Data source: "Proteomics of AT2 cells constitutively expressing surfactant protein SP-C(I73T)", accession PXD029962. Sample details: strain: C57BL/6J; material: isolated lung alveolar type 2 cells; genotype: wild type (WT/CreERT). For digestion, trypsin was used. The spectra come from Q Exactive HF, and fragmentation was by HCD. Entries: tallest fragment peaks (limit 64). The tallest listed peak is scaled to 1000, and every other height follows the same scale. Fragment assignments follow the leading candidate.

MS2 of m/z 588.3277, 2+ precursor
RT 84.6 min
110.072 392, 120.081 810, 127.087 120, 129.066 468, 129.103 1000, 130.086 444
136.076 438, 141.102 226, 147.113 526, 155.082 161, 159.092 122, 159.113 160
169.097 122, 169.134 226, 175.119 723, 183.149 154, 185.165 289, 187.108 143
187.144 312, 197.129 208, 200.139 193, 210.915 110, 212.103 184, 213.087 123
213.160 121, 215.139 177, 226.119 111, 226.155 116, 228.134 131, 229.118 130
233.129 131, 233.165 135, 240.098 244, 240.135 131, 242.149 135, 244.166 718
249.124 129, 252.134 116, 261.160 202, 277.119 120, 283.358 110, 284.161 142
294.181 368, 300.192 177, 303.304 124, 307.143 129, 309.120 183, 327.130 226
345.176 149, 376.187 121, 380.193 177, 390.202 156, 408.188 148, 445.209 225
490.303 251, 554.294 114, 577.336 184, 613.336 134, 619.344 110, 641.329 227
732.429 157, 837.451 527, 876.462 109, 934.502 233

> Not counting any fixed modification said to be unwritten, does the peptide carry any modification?
The answer is no.

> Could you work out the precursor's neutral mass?
1174.641 Da, from (m/z − 1.00728) × 2.

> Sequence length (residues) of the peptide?
11 residues.

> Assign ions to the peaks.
{"147.113": "y1", "294.181": "y2", "490.303": "y4", "577.336": "y5", "837.451": "y7", "934.502": "y8", "129.066": "b2", "242.149": "b3", "129.103": "y1-H2O", "130.086": "y1-NH3", "284.161": "int SPV", "445.209": "int PPYS", "641.329": "int PPYSPV", "120.081": "immonium F", "136.076": "immonium Y"}

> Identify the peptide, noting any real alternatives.
1) AGLPPYSPVFK, very strong

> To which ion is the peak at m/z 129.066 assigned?
Ion b2 is the peak at m/z 129.066: the first 2 residues (AG), charge 1+.